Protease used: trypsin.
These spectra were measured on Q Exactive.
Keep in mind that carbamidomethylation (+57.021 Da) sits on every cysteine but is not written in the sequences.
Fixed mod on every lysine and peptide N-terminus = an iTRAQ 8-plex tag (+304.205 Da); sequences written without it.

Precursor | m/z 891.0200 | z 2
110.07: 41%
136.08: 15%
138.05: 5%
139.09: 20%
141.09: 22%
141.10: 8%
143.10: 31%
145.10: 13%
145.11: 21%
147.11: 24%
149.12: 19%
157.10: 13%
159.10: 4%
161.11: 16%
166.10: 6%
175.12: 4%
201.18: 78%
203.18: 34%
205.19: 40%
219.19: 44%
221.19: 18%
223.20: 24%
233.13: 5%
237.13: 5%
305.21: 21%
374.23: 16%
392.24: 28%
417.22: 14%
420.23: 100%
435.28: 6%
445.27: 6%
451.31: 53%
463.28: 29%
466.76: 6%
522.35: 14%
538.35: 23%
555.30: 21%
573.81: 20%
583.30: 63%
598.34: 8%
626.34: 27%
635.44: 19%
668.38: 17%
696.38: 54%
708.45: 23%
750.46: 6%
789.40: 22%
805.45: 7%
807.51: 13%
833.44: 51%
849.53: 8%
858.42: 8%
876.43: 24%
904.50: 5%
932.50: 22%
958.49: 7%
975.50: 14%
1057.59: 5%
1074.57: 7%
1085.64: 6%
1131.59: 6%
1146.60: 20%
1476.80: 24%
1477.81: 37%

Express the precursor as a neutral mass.
The calculation (m/z − 1.00728) × 2 returns 1780.025 Da.

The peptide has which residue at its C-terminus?
The residue is lysine (K).

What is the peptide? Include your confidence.
DYIHVVDLAK (0.99)

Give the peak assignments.
y1 451.31
y2 522.35
y3 635.44
y4 750.46
y5 849.53
y7 1085.64
b1 420.23
b2 583.30
b3 696.38
b4 833.44
b5 932.50
b5 2+ 466.76
b7 1146.60
b7 2+ 573.81
a1 392.24
a2 555.30
a3 668.38
a4 805.45
internal HV 237.13
H immonium 110.07
Y immonium 136.08
intact tag 305.21

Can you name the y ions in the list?
y1, y2, y3, y4, y5 and y7.

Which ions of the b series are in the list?
b1, b2, b3, b4, b5 and b7.

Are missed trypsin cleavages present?
Zero missed sites.